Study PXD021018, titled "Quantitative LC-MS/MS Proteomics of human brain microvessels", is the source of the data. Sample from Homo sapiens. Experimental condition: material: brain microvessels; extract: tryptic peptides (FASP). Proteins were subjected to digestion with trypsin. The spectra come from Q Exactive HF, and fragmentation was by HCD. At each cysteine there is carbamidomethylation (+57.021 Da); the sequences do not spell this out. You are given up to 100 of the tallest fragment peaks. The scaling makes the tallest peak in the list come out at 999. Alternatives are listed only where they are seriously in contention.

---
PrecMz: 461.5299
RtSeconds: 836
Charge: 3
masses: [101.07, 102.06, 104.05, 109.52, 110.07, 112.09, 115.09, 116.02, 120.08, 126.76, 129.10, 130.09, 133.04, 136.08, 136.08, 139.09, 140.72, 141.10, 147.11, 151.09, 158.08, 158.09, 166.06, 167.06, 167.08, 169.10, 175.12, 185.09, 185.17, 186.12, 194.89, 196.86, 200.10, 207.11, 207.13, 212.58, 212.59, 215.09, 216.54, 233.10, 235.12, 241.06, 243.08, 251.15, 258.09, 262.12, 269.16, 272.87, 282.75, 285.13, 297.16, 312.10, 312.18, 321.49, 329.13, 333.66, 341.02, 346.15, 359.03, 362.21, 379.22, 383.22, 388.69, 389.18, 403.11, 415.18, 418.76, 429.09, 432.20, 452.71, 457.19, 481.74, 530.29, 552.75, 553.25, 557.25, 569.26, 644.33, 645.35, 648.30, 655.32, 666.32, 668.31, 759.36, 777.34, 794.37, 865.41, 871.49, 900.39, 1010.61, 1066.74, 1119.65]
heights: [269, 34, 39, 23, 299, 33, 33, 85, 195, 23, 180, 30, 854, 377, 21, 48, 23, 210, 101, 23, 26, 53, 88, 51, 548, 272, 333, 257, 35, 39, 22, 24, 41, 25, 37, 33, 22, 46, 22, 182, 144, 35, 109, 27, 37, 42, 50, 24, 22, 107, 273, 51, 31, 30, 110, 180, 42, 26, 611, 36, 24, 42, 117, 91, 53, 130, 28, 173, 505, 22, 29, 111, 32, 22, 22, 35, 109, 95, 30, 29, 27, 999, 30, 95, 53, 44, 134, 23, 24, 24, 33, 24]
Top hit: EMCPAQPHPCR (prob. 99%)
Modified residues: only the fixed ones
Molecular formula: C55H87N19O17S3
Mass error: -0.8 ppm
Bonds covered: 7 of 10
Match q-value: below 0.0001
Protein match: Fibrillin-1 (FBN1, P35555)
Species: Homo sapiens
Precursor neutral mass: 1381.568 Da
Specificity: one end was not made by the enzyme
Marked peaks:
y1 +R: 175.12
y3 +PC: 432.20
y4 +H: 569.26
y4++: 285.13
y5 +P: 666.32
y5++: 333.66
y6 +Q: 794.37
y7 +A: 865.41
y8++ +P: 481.74
y8+++: 321.49
y1-NH3: 158.09
y3-NH3: 415.18
y6-NH3: 777.34
y6-NH3++: 389.18
b2-H2O: 243.08
b3-H2O: 403.11
a1: 102.06
a2: 233.10
int. PAQ: 297.16
int. CPA: 329.13
int. CPAQ: 457.19
imm Q: 101.07
imm M: 104.05
imm H: 110.07
imm R-NH3: 112.09
imm C(cam): 133.04